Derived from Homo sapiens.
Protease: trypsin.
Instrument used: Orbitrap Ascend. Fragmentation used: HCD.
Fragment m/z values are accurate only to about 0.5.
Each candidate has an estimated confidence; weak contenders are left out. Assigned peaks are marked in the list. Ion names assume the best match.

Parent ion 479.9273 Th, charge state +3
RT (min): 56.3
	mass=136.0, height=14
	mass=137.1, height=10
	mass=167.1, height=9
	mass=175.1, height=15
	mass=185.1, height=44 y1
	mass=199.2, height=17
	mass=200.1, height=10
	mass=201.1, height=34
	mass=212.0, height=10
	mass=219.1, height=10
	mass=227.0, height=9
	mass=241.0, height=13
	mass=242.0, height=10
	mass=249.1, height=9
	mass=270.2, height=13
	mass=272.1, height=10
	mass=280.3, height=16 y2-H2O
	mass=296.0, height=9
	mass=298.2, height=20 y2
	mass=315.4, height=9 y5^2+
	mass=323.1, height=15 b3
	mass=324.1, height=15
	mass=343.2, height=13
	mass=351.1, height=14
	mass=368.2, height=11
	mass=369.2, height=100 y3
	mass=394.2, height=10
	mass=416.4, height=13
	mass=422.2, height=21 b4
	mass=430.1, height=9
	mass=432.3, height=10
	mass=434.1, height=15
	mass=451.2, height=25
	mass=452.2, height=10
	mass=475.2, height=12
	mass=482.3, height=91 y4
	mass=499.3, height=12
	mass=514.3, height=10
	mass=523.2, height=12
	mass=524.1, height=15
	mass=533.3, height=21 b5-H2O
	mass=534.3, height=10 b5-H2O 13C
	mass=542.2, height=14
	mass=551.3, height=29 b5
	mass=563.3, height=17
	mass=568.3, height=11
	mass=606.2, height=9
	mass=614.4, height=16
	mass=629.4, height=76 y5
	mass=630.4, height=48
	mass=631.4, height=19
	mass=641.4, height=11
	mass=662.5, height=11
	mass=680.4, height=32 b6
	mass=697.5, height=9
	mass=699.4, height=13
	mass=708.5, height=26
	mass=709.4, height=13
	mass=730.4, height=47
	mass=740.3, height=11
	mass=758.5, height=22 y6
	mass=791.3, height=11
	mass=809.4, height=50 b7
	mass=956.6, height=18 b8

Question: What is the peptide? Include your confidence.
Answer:
* K[Label:13C(6)15N(2)]ADVEEEFLALR[Label:13C(6)15N(4)]: high